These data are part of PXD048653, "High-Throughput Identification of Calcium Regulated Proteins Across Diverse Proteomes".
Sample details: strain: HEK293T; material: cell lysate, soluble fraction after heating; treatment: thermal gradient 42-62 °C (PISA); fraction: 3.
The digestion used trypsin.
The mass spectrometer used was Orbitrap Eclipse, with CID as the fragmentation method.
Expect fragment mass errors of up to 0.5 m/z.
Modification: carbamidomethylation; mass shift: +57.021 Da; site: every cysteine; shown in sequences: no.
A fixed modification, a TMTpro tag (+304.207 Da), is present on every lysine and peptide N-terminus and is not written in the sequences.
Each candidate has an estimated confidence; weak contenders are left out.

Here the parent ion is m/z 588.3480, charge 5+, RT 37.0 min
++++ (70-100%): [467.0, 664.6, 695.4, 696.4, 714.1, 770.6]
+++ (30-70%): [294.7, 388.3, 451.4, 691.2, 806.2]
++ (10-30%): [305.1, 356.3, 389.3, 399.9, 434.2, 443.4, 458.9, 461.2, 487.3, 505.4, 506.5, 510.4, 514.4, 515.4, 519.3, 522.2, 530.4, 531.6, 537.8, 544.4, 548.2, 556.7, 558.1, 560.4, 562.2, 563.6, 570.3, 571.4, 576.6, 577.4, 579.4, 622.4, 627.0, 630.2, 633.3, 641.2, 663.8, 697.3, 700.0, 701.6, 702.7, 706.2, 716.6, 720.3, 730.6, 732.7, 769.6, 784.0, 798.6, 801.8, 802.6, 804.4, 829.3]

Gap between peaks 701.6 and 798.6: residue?
Gap: 97.0 | Match: proline (P) | Residue mass: 97.1

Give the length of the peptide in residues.
15 residues in total.

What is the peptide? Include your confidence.
EAQSEKEEAPKPLHK 0.99

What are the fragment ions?
451.4 y1
294.7 y2^2
701.6 y3
798.6 y4
664.6 y6^2
700.0 y7^2
467.0 y7^3
829.3 y9^2
505.4 b2
633.3 b3
720.3 b4
706.2 b7^2
770.6 b8^2
806.2 b9^2
714.1 b11^3
487.3 b2-18

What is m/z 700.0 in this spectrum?
The signal at m/z 700.0 corresponds to y7^2, namely the last 7 residues (APKPLHK), charge 2+.

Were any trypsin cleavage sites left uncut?
1 (after K6).